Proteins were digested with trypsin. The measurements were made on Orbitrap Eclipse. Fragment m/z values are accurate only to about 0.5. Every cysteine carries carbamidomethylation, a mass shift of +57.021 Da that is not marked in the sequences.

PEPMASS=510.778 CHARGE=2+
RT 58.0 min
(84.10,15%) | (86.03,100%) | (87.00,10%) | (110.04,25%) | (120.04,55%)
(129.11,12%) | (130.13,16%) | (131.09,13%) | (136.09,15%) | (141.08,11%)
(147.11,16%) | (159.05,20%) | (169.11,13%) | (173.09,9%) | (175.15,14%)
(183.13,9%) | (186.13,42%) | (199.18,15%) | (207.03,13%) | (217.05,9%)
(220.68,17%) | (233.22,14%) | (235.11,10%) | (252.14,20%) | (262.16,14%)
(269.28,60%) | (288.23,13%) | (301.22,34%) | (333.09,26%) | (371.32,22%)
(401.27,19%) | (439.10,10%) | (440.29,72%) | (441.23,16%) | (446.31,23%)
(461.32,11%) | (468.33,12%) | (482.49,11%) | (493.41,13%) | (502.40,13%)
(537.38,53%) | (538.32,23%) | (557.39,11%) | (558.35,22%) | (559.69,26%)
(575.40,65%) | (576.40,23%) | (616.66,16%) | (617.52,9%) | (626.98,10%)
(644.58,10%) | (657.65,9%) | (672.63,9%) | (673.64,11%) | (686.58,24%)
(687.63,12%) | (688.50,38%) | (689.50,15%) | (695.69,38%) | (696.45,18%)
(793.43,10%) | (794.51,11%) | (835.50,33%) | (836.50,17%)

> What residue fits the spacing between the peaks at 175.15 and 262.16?
The residue mass of serine (S) is 87.03, which matches the gap of 87.01.

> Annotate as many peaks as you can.
175.15 y1, 262.16 y2, 575.40 y5, 288.23 y5²⁺, 688.50 y6, 835.50 y7, 186.13 b2, 333.09 b3, 169.11 b2-NH3, 446.31 y4 or b4, 557.39 y5-H2O or b5-H2O, 558.35 b5-NH3 or y5-NH3, 86.03 imm L/I, 120.04 imm F, 576.40 y5 iso1, 689.50 y6 iso1, 836.50 y7 iso1

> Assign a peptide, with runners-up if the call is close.
ANFIEALSR
Reliability: 0.99
Other contenders: n/a

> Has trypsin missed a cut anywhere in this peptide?
Count: 0.

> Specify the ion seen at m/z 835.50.
m/z 835.50 is due to y7, that is, the last 7 residues (FIEALSR), charge 1+.